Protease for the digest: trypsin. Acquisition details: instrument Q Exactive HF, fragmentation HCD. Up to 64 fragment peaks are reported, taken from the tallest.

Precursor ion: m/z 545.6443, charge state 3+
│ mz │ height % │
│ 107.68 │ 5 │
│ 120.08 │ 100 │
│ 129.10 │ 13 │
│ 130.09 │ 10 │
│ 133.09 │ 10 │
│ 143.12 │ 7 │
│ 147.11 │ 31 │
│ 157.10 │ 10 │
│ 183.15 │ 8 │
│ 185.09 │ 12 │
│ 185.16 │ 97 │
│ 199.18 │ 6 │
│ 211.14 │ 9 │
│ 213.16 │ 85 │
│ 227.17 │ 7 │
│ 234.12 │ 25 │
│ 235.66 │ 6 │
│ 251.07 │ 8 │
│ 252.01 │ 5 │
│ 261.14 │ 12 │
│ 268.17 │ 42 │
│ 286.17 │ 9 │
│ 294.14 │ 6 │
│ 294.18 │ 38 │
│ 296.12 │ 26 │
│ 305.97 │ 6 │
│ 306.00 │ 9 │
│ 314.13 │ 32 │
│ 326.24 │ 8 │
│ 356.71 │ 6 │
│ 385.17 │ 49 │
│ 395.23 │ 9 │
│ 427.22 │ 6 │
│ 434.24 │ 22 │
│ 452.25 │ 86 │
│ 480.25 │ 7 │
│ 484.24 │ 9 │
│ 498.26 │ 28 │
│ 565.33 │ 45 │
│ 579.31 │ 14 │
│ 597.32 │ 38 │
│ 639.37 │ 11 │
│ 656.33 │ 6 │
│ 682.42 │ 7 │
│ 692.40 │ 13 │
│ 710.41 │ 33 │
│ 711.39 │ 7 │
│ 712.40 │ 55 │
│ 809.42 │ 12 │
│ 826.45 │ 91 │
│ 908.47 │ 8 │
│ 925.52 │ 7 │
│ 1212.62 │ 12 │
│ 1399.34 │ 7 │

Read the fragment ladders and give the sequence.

Precursor: m/z 545.6443; charge: 3+; neutral mass: 1633.911 Da.

y series, read from the C-terminus, beginning at water plus a proton (19.018):
y1 147.11: +128.09 = K
y2 294.18: +147.07 = F
y3 395.23: +101.05 = T
y4 452.25: +57.02 = G
y5 565.33: +113.08 = L/I
y6 712.40: +147.07 = F
y7 826.45: +114.05 = N
y8 925.52: +99.07 = V
y? 1212.62: +287.10 = residues left unassigned
From: last y ion; to: whole peptide (MH+); difference: 422.30 = residues left unassigned

With a proton (1.007) as the starting point, the b ladder from the N-terminus reads:
b2 213.16: +212.15 = a gap consistent with L/I + V
b3 326.24: +113.08 = L/I
b? 639.37: +313.13 = residues left unassigned
b? 710.41: +71.04 = A

Across the two ladders, b 326.24 to the complement of y 1212.62: 97.07 = P
Across the two ladders, b 639.37 to the complement of y 1212.62: 216.06 = a gap consistent with D + T, or E + S

Putting the steps together: <gap 212.15>LP<gap 216.06>AVNFLGTFK. This is not a full sequence. L stands for leucine or isoleucine, which have the same mass.

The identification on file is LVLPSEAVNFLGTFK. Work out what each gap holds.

LV accounts for the 212.15 gap (calc. 212.152).
SE accounts for the 216.06 gap (calc. 216.075).
Total: 1633.908 Da calculated, 1633.911 Da from the precursor.

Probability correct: 99%
Annotation: 120.08 immonium F | 185.16 a2+ | 826.45 y7+ | 452.25 y4+ | 213.16 b2+ | 712.40 y6+ | 385.17 int. PSEA | 565.33 y5+ | 294.18 y2+ | 710.41 b7+ | 314.13 int. PSE | 147.11 y1+ | 296.12 int. PSE-H2O | 434.24 y4-H2O+ | 129.10 y1-H2O+ | 692.40 b7-H2O+ | 809.42 y7-NH3+ | 1212.62 y11+ | 185.09 int. PS | 639.37 b6+ | 157.10 int. PS-CO | 130.09 y1-NH3+ | 211.14 int. LP | 484.24 int. PSEAV | 395.23 y3+ | 183.15 int. LP-CO | 326.24 b3+ | 925.52 y8+ | 682.42 a7+ | 427.22 int. LPSE | 356.71 y6++